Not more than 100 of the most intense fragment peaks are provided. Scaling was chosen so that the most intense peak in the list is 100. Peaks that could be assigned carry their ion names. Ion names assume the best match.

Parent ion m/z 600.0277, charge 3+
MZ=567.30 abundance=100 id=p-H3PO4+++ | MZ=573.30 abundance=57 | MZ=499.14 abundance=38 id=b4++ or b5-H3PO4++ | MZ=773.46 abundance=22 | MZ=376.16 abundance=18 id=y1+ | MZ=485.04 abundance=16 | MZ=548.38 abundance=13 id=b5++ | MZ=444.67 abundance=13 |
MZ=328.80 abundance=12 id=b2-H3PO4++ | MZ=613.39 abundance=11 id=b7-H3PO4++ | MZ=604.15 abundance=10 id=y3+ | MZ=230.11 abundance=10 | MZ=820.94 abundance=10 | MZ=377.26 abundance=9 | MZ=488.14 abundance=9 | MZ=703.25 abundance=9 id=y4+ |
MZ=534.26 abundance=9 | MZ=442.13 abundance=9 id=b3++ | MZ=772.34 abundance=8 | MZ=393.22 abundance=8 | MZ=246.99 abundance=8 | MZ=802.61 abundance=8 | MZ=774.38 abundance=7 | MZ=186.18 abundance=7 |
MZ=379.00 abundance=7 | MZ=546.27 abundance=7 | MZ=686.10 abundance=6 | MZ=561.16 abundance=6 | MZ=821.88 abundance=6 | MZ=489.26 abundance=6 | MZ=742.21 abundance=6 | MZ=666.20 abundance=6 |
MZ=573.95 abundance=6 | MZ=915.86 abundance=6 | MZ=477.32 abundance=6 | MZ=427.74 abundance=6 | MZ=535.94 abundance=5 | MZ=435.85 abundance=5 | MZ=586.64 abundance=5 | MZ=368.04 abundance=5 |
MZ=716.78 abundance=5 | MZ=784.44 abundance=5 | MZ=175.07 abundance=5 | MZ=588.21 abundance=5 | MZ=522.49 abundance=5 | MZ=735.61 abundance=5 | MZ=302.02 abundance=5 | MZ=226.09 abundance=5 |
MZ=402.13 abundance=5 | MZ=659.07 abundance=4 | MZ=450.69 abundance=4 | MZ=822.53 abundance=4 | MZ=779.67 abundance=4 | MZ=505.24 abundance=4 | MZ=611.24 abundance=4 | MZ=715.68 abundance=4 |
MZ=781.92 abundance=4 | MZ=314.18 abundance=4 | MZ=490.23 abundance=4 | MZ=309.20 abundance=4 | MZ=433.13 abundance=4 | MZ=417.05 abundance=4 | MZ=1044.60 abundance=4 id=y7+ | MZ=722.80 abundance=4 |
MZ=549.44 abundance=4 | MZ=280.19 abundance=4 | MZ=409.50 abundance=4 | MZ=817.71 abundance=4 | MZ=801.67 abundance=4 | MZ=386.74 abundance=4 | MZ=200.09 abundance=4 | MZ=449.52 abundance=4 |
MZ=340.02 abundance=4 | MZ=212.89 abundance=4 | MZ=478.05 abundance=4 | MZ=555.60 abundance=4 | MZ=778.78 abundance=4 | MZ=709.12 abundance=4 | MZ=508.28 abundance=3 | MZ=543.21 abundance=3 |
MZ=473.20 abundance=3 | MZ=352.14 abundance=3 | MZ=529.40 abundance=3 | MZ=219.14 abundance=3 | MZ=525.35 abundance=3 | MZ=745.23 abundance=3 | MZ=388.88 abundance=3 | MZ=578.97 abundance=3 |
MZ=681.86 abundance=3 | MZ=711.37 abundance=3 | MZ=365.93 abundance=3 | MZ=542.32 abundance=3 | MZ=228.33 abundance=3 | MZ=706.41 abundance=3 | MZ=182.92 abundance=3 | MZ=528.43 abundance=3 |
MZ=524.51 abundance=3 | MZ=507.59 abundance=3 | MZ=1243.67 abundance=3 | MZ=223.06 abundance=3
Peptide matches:
* (tmt)-K(tmt)S(ph)ELVVEVK(tmt), probability 0.98
Molecular formula: C70[13C]12H144N14[15N]3O24P; Theoretical neutral mass: 1797.0621 Da; Precursor mass error: -0.5 ppm; From protein: Cell surface glycoprotein MUC18 (MCAM, P43121); Location: 605-613; Taxon: Homo sapiens; Order taken from the database: K1-S2, L4-V5, E7-V8

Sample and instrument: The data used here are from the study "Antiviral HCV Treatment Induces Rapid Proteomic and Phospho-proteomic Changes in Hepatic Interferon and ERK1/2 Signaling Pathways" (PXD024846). Source species: Homo sapiens. The sample: material: liver biopsy; clinical group: chronic hepatitis C virus infection; treatment: before and after direct-acting antiviral therapy mixed in TMT plex. The data come from Orbitrap Fusion. The fragment scans are low resolution (about ±0.5 m/z).